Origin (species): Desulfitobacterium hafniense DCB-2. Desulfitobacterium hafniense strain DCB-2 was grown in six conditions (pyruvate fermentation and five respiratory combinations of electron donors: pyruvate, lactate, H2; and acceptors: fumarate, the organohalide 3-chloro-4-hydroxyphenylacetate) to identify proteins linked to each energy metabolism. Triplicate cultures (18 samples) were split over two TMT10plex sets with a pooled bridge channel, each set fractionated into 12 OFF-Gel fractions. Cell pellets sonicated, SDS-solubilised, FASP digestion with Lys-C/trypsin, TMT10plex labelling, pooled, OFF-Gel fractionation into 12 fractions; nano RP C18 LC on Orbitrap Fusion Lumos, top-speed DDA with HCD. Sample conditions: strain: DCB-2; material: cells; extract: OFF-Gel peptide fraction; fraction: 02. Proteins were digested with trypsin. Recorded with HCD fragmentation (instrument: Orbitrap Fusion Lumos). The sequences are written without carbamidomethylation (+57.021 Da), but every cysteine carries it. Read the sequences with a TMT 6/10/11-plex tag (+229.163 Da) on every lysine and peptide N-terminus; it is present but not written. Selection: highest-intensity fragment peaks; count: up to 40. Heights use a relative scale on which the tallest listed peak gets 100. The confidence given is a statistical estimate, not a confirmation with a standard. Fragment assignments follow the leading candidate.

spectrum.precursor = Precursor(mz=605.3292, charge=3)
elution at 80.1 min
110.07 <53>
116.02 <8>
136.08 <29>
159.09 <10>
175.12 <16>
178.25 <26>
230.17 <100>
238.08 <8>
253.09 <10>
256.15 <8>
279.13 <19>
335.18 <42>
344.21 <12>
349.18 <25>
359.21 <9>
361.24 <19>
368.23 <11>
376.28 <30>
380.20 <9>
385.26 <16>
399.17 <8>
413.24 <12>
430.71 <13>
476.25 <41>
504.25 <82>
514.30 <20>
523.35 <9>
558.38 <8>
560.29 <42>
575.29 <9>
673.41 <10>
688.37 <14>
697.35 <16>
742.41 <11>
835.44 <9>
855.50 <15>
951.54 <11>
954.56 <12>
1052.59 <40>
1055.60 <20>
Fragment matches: 175.12 [y1 +R]; 385.26 [y3 +PL]; 514.30 [y4 +E]; 742.41 [y6 +LD]; 855.50 [y7 +I]; 954.56 [y8 +V]; 560.29 [b3 +SQD]; 697.35 [b4 +H]; 349.18 [b4²⁺]; 430.71 [b5²⁺ +Y]; 368.23 [y3-NH3]; 110.07 [imm H]; 136.08 [imm Y]; 230.17 [intact tag]
Potential peptides:
#1 SQDHYVILDEPLR (near certain, 99%)
PTMs: only the fixed ones
Mass error: +4.7 ppm
Share of listed intensity explained: 44%
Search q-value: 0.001
Organism: Desulfitobacterium hafniense
Cleavage: one end was not made by the enzyme